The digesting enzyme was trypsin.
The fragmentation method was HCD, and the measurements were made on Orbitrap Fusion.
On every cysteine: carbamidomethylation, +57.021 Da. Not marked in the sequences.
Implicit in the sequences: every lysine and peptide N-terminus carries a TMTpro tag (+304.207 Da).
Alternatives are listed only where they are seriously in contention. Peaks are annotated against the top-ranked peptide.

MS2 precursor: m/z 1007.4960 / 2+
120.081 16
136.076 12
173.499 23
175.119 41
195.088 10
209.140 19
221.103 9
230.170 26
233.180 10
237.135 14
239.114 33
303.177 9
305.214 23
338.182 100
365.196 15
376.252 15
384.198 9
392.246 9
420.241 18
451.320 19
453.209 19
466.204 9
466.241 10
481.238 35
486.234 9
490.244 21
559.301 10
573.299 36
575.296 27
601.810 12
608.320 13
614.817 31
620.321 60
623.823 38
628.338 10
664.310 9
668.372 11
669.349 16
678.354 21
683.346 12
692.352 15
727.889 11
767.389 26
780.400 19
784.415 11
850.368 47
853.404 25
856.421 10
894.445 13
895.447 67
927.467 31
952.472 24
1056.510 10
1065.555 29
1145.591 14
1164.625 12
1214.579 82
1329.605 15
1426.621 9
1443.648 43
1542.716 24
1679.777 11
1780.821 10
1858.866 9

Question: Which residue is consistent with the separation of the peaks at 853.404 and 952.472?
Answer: Gap of 99.068 observed, consistent with residue mass 99.068 for valine (V).

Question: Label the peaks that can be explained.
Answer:
175.119	y1
338.182	y2
453.209	y3
850.368	y7
392.246	b1
608.320	b3
853.404	b5
952.472	b6
1065.555	b7
1164.625	b8
136.076	immonium Y
305.214	whole tag

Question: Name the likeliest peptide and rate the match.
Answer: SSEMNVLVPQGDDYR
Match confidence: confident, 99%
Alternative assignments: n/a

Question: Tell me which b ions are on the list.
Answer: b1, b3, b5, b6, b7 and b8.

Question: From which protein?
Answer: Adenylyl cyclase-associated protein 2 (Cap2, P52481), residues 437 to 451.

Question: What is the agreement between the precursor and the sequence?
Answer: A theoretical m/z of 1007.4972 puts the error at -1.2 ppm.

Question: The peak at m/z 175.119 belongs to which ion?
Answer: m/z 175.119, ion y1, the last residue (R), charge 1+.